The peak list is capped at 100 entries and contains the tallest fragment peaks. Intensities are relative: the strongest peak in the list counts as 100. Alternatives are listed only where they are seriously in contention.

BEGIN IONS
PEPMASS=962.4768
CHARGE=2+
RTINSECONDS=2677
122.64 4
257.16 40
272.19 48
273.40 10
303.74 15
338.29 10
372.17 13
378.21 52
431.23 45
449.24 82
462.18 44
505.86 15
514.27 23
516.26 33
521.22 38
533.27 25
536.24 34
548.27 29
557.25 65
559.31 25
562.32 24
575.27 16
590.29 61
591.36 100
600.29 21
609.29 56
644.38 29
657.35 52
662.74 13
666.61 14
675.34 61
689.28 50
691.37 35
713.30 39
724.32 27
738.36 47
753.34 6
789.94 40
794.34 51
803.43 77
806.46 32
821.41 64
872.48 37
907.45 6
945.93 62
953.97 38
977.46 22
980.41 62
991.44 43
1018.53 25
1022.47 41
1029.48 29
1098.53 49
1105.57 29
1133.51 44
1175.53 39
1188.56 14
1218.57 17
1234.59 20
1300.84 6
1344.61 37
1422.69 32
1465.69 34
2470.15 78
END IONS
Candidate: AYTLLEESDVNWTQVR
Probability correct: 90%
Formula: C85H130N22O29
Precursor mass error: +0.9 ppm
Share of listed intensity explained: 21%
Precursor neutral mass: 1922.939 Da
Matched peaks: 257.16 is y2-NH3, 431.23 is b4-H2O, 449.24 is b4, 562.32 is b5, 691.37 is b6, 738.36 is y12²⁺, 803.43 is y6, 907.45 is b8, 953.97 is p-NH3²⁺, 1022.47 is b9, 1218.57 is b11-NH3, 1344.61 is y11-H2O

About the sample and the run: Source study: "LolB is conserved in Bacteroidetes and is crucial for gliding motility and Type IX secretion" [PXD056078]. organism=Flavobacterium johnsoniae. enzyme=trypsin. Instrument used: timsTOF Pro.